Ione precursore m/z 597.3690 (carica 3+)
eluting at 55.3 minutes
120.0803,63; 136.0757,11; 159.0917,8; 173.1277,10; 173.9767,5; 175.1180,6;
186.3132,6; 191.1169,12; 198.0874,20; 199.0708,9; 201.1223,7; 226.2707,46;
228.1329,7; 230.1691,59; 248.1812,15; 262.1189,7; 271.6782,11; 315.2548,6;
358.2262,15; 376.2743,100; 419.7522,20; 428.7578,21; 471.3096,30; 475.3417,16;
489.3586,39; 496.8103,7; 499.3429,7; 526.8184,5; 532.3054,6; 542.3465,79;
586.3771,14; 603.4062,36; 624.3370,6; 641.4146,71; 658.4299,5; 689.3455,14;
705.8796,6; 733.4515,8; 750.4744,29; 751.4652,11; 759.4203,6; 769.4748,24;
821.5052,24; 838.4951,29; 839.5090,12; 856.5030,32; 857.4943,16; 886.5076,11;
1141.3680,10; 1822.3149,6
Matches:
1. (+229.16)-QLAVQSLAFNLK(+229.16) (prob. 99%)
Modifications: a TMT 6/10/11-plex tag on the N-terminus and a TMT 6/10/11-plex tag on K12 | Molecular formula: C77[13C]8H142N18[15N]2O21 | Monoisotopic mass: 1789.0867 Da | Error: -0.9 ppm | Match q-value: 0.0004 | Organism: Homo sapiens | Observed mass: 1789.085 Da
What each peak is: immonium F 120.0803 | internal-SL-CO 173.1277 | internal-SL 201.1223 | internal-VQ 228.1329 | intact tag 230.1691 | internal-FN 262.1189 | b1 358.2262 | y1 376.2743 | b2 471.3096 | y2 489.3586 | b3 542.3465 | y3-NH3 586.3771 | y3 603.4062 | b4 641.4146 | y4-NH3 733.4515 | y4 750.4744 | b5-H2O 751.4652 | b5 769.4748 | y5 821.5052 | b6-H2O 838.4951 | b6 856.5030

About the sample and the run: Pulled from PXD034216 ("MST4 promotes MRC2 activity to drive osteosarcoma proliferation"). Taxonomy: Homo sapiens. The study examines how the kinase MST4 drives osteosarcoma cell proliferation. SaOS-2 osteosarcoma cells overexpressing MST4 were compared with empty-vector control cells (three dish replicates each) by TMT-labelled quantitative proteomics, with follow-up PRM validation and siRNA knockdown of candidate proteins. The peptides come from proteins digested with trypsin. Fragment spectra were generated by HCD and measured on Orbitrap Fusion.